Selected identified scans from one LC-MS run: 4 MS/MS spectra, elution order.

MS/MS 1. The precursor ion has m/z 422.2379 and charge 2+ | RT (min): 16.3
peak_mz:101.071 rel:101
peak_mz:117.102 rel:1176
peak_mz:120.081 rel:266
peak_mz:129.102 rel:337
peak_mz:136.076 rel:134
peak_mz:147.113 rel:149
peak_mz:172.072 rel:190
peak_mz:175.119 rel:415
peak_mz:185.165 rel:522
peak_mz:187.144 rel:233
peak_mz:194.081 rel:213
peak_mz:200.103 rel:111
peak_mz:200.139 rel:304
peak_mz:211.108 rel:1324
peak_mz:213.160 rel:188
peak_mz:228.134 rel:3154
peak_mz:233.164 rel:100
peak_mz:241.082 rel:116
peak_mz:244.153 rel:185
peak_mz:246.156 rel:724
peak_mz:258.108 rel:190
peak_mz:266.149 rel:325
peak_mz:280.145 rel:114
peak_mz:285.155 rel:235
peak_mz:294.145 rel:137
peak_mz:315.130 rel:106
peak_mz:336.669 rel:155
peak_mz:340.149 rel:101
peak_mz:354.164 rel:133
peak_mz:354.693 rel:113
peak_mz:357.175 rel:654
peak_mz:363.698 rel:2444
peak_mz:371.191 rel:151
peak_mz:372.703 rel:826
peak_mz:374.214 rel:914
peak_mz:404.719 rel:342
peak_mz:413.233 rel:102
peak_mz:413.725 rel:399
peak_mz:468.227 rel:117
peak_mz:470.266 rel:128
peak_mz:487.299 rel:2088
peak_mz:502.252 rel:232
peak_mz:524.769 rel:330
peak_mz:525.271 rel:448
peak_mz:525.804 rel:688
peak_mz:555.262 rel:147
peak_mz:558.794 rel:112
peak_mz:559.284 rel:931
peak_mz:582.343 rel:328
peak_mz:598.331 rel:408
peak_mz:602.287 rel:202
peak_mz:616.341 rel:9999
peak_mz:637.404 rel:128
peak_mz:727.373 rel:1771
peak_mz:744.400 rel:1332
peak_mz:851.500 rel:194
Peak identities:
101.071: imm(Q)
175.119: y1
200.103: int(QA)
200.139: a2
211.108: b2-NH3
228.134: b2
244.153: y4 2+
246.156: y2
258.108: int(QE)
340.149: b3-NH3
357.175: b3
363.698: y6-H2O 2+
371.191: int(QEL)
372.703: y6 2+
374.214: y3
413.233: p-H2O 2+
413.725: p-NH3 2+
487.299: y4
616.341: y5
727.373: y6-NH3
744.400: y6
Proposed peptide: VQELQAR
Certainty: 99%
Backbone bonds with an ion: 6 of 6

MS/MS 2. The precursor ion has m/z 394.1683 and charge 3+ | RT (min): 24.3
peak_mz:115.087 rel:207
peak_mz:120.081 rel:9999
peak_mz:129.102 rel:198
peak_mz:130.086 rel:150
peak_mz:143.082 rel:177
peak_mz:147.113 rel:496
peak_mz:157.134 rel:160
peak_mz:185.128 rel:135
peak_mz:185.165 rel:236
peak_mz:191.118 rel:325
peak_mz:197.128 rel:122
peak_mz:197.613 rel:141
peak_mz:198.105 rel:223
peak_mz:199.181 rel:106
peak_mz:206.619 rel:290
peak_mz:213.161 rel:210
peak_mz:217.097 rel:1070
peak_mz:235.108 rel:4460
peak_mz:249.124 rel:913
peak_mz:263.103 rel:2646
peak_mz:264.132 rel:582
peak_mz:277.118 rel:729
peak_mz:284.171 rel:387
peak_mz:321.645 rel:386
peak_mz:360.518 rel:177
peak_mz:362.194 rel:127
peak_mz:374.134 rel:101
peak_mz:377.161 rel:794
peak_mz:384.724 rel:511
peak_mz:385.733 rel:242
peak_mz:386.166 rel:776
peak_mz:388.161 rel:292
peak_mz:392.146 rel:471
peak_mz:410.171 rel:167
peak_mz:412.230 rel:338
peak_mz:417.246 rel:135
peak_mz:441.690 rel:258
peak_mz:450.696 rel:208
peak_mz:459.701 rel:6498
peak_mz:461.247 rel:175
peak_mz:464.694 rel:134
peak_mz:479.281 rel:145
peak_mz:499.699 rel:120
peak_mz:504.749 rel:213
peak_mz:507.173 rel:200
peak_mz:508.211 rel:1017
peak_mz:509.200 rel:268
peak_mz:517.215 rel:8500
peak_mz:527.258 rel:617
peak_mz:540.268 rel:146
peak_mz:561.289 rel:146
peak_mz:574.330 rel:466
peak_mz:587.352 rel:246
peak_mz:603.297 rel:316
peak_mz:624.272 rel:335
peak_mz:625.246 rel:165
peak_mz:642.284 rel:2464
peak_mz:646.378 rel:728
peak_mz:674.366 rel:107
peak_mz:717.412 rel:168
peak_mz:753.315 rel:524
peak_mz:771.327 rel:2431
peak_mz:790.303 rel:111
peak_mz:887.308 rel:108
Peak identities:
120.081: imm(F)
129.102: y1-H2O
130.086: y1-NH3
147.113: y1
198.105: y3-NH3 2+
206.619: y3 2+
235.108: a2
249.124: int(FE-CO)
263.103: b2
264.132: y4 2+
277.118: int(FE)
284.171: y2
321.645: y5 2+
374.134: int(DFE-H2O)
377.161: y6-H2O 2+
386.166: y6 2+
388.161: p-H2O 3+
392.146: int(DFE)
410.171: b3
412.230: y3
450.696: y7-H2O 2+
459.701: y7 2+
507.173: int(DFED)
508.211: y8-H2O 2+
517.215: y8 2+
527.258: y4
624.272: y5-H2O
642.284: y5
753.315: y6-H2O
771.327: y6
Proposed peptide: FDFEDDQHK
Certainty: 99%
Backbone bonds with an ion: 8 of 8

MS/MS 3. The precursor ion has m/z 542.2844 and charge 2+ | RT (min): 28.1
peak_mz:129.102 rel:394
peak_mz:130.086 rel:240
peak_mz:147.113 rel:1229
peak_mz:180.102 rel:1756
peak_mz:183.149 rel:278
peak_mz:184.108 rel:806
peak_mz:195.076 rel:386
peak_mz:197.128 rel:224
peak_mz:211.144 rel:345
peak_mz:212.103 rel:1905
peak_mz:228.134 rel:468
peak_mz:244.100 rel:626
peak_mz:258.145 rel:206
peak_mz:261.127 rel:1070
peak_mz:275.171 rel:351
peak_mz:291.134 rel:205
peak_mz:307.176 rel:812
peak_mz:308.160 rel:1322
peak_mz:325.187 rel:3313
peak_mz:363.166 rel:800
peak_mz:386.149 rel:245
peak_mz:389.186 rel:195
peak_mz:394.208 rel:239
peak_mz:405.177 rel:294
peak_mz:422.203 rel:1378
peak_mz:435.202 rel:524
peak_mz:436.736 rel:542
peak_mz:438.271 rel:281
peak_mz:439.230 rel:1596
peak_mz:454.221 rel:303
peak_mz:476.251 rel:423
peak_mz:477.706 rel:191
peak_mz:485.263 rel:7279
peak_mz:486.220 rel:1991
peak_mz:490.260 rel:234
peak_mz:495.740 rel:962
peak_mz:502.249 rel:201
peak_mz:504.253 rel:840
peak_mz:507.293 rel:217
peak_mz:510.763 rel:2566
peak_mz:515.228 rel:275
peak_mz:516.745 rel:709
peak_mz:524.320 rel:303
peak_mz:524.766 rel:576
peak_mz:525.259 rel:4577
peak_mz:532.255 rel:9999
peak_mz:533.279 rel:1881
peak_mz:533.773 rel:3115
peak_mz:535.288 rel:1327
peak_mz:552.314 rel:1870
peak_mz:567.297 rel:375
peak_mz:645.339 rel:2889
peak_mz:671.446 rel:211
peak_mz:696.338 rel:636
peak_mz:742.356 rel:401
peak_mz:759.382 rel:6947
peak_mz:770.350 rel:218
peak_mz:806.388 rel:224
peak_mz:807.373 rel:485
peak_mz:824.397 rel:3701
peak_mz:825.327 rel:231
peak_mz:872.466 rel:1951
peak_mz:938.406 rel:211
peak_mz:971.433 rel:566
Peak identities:
129.102: y1-H2O
130.086: y1-NH3
147.113: y1
183.149: int(PL-CO)
184.108: a2
195.076: b2-NH3
211.144: int(PL)
212.103: b2
228.134: int(LN)
258.145: y2-NH3
275.171: y2
307.176: b3-H2O
308.160: b3-NH3
325.187: b3
386.149: int(PC(+57.02)Q)
422.203: b4-NH3
435.202: y3
436.736: y7 2+
438.271: int(PLNL)
439.230: b4
485.263: y8 2+
515.228: y4-NH3
524.320: a5
532.255: y4
533.279: p-H2O 2+
533.773: p-NH3 2+
535.288: b5-NH3
552.314: b5
645.339: y5
742.356: y6-NH3
759.382: y6
872.466: y7
Proposed peptide: NPLNLPC(+57.02)QK
Certainty: 99%
Backbone bonds with an ion: 8 of 8

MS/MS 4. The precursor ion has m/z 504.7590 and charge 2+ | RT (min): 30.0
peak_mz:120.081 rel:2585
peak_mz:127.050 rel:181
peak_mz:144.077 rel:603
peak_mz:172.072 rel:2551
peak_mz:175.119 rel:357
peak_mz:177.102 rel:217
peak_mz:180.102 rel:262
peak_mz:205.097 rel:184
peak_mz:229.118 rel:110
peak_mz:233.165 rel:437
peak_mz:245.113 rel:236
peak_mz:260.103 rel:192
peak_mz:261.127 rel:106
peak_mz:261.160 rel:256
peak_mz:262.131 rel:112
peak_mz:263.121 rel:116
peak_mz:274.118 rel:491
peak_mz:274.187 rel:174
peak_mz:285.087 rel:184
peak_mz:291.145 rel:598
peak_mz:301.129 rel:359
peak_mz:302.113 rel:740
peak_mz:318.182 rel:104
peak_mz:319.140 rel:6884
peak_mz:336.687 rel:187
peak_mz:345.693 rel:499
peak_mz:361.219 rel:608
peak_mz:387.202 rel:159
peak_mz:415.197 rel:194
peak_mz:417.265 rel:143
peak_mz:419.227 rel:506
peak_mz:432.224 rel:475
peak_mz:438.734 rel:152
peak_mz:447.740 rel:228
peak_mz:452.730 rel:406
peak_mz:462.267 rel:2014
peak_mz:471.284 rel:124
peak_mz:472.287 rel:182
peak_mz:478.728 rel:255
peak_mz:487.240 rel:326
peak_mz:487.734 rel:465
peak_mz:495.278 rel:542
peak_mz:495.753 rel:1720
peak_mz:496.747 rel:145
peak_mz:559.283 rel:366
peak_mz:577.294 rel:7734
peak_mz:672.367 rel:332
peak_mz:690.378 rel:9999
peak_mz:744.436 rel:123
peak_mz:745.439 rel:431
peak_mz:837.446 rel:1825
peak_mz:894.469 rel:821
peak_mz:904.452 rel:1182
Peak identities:
120.081: imm(F)
144.077: a2
172.072: b2
175.119: y1
177.102: int(GF-CO)
205.097: int(GF)
229.118: int(ID)
233.165: int(FI-CO)
261.160: int(FI)
274.187: y2
291.145: a3
301.129: b3-H2O
302.113: b3-NH3
318.182: int(GFI)
319.140: b3
336.687: y6-H2O 2+
345.693: y6 2+
361.219: y3
415.197: b4-NH3
419.227: y7 2+
432.224: b4
438.734: y8-H2O 2+
447.740: y8 2+
462.267: y4
495.753: p-H2O 2+
559.283: y5-H2O
577.294: y5
672.367: y6-H2O
690.378: y6
837.446: y7
894.469: y8
Proposed peptide: NGFIDTSVR
Certainty: 99%
Backbone bonds with an ion: 8 of 8

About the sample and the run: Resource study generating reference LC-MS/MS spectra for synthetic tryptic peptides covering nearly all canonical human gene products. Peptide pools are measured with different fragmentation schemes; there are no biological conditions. Conditions of this sample: run type: standard. Spectra were acquired by HCD fragmentation. The sample consists of synthetic peptides.